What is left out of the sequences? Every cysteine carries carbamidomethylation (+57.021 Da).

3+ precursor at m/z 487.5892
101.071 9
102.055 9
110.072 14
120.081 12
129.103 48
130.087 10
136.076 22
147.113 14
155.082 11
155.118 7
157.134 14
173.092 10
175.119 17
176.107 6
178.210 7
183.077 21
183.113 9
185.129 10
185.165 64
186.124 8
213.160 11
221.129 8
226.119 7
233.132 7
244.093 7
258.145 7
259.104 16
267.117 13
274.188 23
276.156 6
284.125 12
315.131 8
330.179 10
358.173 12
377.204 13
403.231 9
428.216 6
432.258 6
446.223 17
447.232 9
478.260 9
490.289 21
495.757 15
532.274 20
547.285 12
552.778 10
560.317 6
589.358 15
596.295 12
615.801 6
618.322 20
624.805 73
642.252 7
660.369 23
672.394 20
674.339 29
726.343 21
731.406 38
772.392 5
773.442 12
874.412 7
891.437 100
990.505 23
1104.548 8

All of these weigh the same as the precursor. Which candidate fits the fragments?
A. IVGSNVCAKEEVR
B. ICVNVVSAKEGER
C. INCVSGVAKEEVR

Option: A; peptide: IVGSNVCAKEEVR. Number of matched b and y ions: 16 for A, 4 for B and 7 for C.

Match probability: 99%
Matched peaks: 102.055 = immonium E; 175.119 = y1; 185.165 = a2; 213.160 = b2; 258.145 = KE internal; 259.104 = GSN internal; 274.188 = y2; 358.173 = VGSN internal; 403.231 = y3; 446.223 = y7^2; 495.757 = y8^2; 532.274 = y4; 552.778 = y9^2; 596.295 = y10^2; 615.801 = y11-H2O^2; 624.805 = y11^2; 660.369 = y5; 674.339 = y12^2; 731.406 = y6; 874.412 = y7-NH3; 891.437 = y7; 990.505 = y8; 1104.548 = y9